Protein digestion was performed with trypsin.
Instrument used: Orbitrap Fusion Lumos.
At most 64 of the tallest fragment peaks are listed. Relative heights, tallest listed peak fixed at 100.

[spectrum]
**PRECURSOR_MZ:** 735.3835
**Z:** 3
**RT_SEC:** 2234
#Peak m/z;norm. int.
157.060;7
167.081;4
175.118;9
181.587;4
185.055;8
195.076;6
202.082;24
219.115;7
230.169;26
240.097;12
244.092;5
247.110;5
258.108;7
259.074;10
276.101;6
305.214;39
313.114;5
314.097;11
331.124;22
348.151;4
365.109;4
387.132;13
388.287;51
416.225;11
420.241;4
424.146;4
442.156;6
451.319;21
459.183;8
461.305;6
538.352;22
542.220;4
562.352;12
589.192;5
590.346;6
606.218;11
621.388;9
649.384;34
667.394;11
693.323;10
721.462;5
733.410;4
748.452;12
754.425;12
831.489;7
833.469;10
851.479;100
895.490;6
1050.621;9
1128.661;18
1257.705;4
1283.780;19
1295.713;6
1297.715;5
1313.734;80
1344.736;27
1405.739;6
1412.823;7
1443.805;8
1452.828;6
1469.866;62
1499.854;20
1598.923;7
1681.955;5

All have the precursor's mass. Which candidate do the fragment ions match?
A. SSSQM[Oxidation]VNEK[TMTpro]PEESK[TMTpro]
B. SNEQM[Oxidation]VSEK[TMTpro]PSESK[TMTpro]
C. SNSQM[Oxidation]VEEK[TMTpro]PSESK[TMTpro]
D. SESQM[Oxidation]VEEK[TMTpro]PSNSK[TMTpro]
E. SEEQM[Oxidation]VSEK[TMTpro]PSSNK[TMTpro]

Candidate B. Ion types: b and y; matched: 3 for A, 13 for B, 8 for C, 2 for D and 1 for E.

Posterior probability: 99%
Ion assignments: b2-NH3 = 185.055; b2 = 202.082; intact tag = 305.214; b3-H2O = 313.114; b3-NH3 = 314.097; b3 = 331.124; b4-NH3 = 442.156; y1 = 451.319; b4 = 459.183; y2 = 538.352; b5-CH4SO = 542.220; b5-NH3 = 589.192; b5 = 606.218; y3-H2O = 649.384; y3 = 667.394; internal VSEK[TMTpro] = 748.452; y4 = 754.425; y5-H2O = 833.469; y5 = 851.479; y6 = 1283.780; y7 = 1412.823; y8 = 1499.854; y9 = 1598.923; y10-CH4SO = 1681.955